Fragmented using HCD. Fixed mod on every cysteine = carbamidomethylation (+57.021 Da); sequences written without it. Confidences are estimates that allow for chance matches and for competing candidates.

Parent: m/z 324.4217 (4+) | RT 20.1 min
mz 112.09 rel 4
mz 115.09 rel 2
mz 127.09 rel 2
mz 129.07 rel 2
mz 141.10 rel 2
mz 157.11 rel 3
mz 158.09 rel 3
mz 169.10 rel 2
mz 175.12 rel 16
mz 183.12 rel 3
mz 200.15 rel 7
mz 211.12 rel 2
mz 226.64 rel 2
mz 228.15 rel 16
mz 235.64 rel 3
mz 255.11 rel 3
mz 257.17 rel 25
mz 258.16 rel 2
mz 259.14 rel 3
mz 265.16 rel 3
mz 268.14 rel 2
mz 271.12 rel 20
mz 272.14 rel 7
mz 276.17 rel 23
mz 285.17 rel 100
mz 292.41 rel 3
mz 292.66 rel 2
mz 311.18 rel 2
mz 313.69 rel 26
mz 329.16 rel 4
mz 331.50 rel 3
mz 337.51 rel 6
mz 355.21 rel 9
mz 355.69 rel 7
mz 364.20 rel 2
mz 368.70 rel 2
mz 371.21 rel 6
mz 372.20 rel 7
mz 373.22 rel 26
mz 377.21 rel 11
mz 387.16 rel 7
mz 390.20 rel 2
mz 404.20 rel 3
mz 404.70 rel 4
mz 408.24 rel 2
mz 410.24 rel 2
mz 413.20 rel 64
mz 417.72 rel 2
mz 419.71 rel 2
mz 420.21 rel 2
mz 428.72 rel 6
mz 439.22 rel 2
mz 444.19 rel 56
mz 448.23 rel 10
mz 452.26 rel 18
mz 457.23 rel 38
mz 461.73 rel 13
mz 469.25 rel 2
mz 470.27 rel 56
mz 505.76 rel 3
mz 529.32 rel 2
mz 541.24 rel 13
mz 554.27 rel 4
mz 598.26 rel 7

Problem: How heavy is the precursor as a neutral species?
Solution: 1293.658 Da [(m/z − 1.00728) × 4].

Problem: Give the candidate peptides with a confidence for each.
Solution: RAGPGDRDPPTR, probability 0.99

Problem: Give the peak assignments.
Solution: {"112.09": "R-NH3 immonium", "129.07": "internal AG", "157.11": "y1-H2O+", "158.09": "y1-NH3+", "175.12": "y1+", "200.15": "a2+", "211.12": "b2-NH3+", "226.64": "y4-H2O++", "228.15": "b2+", "235.64": "y4++", "257.17": "a3+", "258.16": "y2-H2O+", "259.14": "y2-NH3+", "268.14": "b3-NH3+", "272.14": "internal DR", "276.17": "y2+", "285.17": "b3+", "329.16": "internal GDR", "337.51": "y9+++", "355.21": "y3-H2O+", "355.69": "b7++", "371.21": "y6++", "373.22": "y3+", "387.16": "internal DRD", "404.20": "b8-H2O++", "413.20": "b8++", "419.71": "y7-H2O++", "428.72": "y7++", "444.19": "internal GDRD", "448.23": "y8-H2O++", "452.26": "y4-H2O+", "457.23": "y8++", "461.73": "b9++", "470.27": "y4+", "505.76": "y9++", "541.24": "internal PGDRD", "554.27": "b6+"}

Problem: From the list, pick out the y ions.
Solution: y1, y2, y3, y4, y6, y7, y8 and y9.

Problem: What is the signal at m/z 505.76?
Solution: The m/z 505.76 peak is y9++, meaning the last 9 residues (PGDRDPPTR), charge 2+.

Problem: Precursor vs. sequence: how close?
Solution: The computed m/z is 324.4207; the error is therefore +3.0 ppm.

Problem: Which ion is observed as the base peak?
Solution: The ion at m/z 285.17 is b3+, corresponding to the first 3 residues (RAG), charge 1+.